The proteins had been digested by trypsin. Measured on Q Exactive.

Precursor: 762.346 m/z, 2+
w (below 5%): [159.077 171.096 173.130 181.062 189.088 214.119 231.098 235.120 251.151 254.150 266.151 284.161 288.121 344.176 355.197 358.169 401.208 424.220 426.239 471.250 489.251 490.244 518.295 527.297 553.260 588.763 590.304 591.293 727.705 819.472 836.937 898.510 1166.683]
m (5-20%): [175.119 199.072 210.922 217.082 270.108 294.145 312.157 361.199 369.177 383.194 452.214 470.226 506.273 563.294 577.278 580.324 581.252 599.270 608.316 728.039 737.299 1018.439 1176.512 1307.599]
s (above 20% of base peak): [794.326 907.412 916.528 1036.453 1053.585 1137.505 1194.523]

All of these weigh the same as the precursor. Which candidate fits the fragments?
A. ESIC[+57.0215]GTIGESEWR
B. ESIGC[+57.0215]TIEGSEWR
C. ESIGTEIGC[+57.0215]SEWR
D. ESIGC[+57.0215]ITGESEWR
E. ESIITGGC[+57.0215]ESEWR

Best fit: C

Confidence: confident
Annotation: 175.119 = y1 +R, 361.199 = y2 +W, 490.244 = y3 +E, 577.278 = y4 +S, 737.299 = y5 +C[+57.0215], 794.326 = y6 +G, 907.412 = y7 +I, 1036.453 = y8 +E, 1137.505 = y9 +T, 1194.523 = y10 +G, 1307.599 = y11 +I, 217.082 = b2 +ES, 344.176 = y2-NH3, 1018.439 = y8-H2O, 1176.512 = y10-H2O, 588.763 = y10-H2O++, 199.072 = b2-H2O, 312.157 = b3-H2O, 369.177 = b4-H2O, 470.226 = b5-H2O, 599.270 = b6-H2O, 189.088 = a2, 159.077 = int(GT), 231.098 = int(TE), 270.108 = int(GTE-H2O), 288.121 = int(GTE)
Probable co-eluting peptide: GSVNLHPSLLPAYR (2+, m/z 762.42): 506.273 = y4, 608.316 = b6, 819.472 = y7, 916.528 = y8, 1053.585 = y9